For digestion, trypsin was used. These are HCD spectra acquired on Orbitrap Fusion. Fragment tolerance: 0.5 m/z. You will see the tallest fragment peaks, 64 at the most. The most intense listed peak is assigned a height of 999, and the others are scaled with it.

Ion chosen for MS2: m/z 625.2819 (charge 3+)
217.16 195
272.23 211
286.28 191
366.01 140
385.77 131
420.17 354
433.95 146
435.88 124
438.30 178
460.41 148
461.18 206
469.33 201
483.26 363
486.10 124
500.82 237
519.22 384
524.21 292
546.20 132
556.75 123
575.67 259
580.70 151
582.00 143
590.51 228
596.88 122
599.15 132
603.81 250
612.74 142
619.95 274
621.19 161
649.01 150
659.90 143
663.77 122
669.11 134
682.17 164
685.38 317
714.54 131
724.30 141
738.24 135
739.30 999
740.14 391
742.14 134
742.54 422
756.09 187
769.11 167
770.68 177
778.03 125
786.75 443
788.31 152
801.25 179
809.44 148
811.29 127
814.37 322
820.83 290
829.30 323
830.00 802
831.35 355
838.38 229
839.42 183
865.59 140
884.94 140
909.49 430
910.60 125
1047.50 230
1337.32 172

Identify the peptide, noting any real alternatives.
DTSSNGHEHAVGYVSGEK (almost certain)

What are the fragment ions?
420.17: y4+; 519.22: y5+; 739.30: y7+; 838.38: y8+; 909.49: y9+; 438.30: y12+++; 685.38: y13++; 742.54: y14++; 829.30: y16++; 217.16: b2+; 483.26: b9++; 596.88: b12++; 811.29: b8-NH3+; 524.21: y10++ or y15+++; 682.17: b7-NH3+ or y6+; 740.14: y7+ isotope; 910.60: y9+ isotope

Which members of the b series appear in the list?
b2, b9 and b12.

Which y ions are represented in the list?
y4, y5, y7, y8, y9, y12, y13, y14 and y16.

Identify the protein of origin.
Neprosin PEP catalytic domain-containing protein (AXX17_At1g10910, A0A178W5T9), residues 213 to 230 (not unique: other genes encoding it, 6).